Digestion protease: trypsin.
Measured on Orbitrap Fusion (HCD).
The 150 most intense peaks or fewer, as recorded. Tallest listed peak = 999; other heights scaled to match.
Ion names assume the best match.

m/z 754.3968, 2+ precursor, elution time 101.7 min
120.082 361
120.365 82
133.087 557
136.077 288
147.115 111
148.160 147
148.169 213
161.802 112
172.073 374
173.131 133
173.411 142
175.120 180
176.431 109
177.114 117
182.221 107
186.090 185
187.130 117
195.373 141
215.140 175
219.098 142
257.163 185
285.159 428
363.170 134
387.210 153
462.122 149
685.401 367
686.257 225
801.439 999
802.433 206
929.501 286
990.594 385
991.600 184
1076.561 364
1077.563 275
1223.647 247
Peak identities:
175.120 y1 +R
801.439 y7
929.501 y8 +Q
1076.561 y9 +F
1223.647 y10 +F
172.073 b2 +GN
285.159 b3 +I
257.163 a3
120.082 immonium F
1077.563 y9 M+1
Proposed sequence: GNIFFQPVGMLER
Assignment confidence: high
Mods: none
Explained intensity: 44%
Cleavages seen: 6 of 12
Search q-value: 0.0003
Stretches of unproven order: G1-N2, P7-E12